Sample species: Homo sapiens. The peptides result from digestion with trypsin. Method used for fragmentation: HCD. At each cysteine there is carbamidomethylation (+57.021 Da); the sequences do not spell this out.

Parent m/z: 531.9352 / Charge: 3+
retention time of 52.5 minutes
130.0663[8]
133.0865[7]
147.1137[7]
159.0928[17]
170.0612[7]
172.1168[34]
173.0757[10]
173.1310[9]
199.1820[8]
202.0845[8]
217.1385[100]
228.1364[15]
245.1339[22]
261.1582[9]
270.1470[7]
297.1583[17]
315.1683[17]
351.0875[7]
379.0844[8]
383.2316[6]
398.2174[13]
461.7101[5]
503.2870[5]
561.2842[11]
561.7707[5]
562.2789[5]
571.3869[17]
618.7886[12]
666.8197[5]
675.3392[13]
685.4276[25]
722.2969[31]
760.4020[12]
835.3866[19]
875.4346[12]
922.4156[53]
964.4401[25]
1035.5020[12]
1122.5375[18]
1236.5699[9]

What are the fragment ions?
147.1137: y1 +K
722.2969: y5
835.3866: y6 +L
922.4156: y7 +S
461.7101: y7++
1035.5020: y8 +L
1122.5375: y9 +S
561.7707: y9++
1236.5699: y10 +N
618.7886: y10++
675.3392: y11++ +L
245.1339: b2 +MI
666.8197: b11++
217.1385: a2
202.0845: int. NS
228.1364: int. LN
297.1583: int. LNS-H2O
315.1683: int. LNS

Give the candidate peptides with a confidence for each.
MILNSLSLCYHN[Deamidated]K
P(correct): 0.99